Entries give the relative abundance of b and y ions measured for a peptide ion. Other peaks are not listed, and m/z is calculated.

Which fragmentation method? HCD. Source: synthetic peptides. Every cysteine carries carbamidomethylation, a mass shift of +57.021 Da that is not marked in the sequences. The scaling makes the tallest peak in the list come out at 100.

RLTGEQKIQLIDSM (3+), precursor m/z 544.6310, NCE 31
150.058; 100 "y1" / 237.090; 67 "y2" / 270.192; 7 "b2" / 352.117; 13 "y3" / 371.240; 9 "b3" / 407.233; 5 "b7++" / 428.262; 6 "b4" / 463.775; 14 "b8++"
527.804; 39 "b9++" / 557.304; 22 "b5" / 584.346; 77 "b10++" / 640.888; 29 "b11++" / 685.363; 46 "b6" / 698.401; 74 "b12++" / 741.917; 12 "b13++" / 813.458; 12 "b7"
926.542; 14 "b8" / 1054.600; 3 "b9"

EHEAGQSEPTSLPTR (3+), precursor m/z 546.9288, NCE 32
175.119; 4 "y1" / 187.113; 3 "y3++" / 262.609; 1 "b5++" / 267.109; 12 "b2" / 326.638; 1 "b6++" / 370.154; 3 "b7++" / 373.219; 29 "y3" / 386.222; 49 "y7++"
396.151; 12 "b3" / 467.188; 8 "b4" / 486.303; 10 "y4" / 524.210; 9 "b5" / 573.336; 35 "y5" / 652.269; 21 "b6" / 674.383; 29 "y6" / 739.301; 15 "b7"
771.436; 100 "y7" / 868.343; 15 "b8" / 987.511; 1 "y9"

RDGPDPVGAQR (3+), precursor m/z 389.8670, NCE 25
175.119; 3 "y1" / 187.611; 1 "y3++" / 213.608; 1 "b4++" / 216.122; 1 "y4++" / 271.122; 2 "b5++" / 272.135; 1 "b2" / 303.178; 3 "y2" / 314.182; 15 "y6++"
319.648; 15 "b6++" / 329.157; 9 "b3" / 369.182; 1 "b7++" / 374.215; 4 "y3" / 397.693; 1 "b8++" / 426.210; 1 "b4" / 431.236; 100 "y4" / 497.241; 1 "b10++"
530.305; 15 "y5" / 541.237; 80 "b5" / 627.357; 7 "y6" / 638.289; 30 "b6" / 737.358; 1 "b7" / 742.384; 1 "y7" / 794.379; 1 "b8"

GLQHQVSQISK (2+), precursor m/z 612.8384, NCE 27
147.113; 27 "y1" / 171.113; 24 "b2" / 234.145; 100 "y2" / 299.171; 18 "b3" / 347.229; 26 "y3" / 375.698; 2 "b7++" / 436.230; 38 "b4" / 439.728; 12 "b8++"
463.756; 88 "y8++" / 475.287; 10 "y4" / 496.270; 7 "b9++" / 527.786; 45 "y9++" / 539.786; 11 "b10++" / 562.320; 56 "y5" / 564.289; 44 "b5" / 584.328; 13 "y10++"
661.388; 57 "y6" / 663.357; 46 "b6" / 750.389; 14 "b7" / 789.446; 68 "y7" / 878.448; 42 "b8" / 926.505; 99 "y8" / 991.532; 56 "b9" / 1054.564; 10 "y9"
1078.564; 21 "b10"

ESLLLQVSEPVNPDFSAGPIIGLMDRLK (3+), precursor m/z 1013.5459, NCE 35
147.113; 27 "y1" / 217.082; 25 "b2" / 330.166; 99 "b3" / 416.298; 22 "y3" / 443.250; 52 "b4" / 556.334; 16 "b5" / 662.365; 21 "y5" / 832.471; 68 "y7"
865.469; 45 "y16++" / 922.490; 35 "y17++" / 945.555; 30 "y8" / 1020.551; 100 "y19++" / 1128.588; 37 "y21++" / 1155.692; 30 "y10" / 1178.122; 23 "y22++" / 1212.713; 57 "y11"
1283.750; 32 "y12" / 1517.851; 27 "y14" / 1729.931; 63 "y16"

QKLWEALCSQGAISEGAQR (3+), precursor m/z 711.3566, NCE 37
175.119; 50 "y1" / 257.161; 8 "b2" / 303.178; 8 "y2" / 370.245; 7 "b3" / 431.236; 40 "y4" / 556.324; 7 "b4" / 560.279; 15 "y5" / 647.311; 100 "y6"
756.404; 7 "b6" / 760.395; 42 "y7" / 831.432; 31 "y8" / 888.453; 80 "y9" / 1016.512; 10 "y10" / 1103.544; 16 "y11"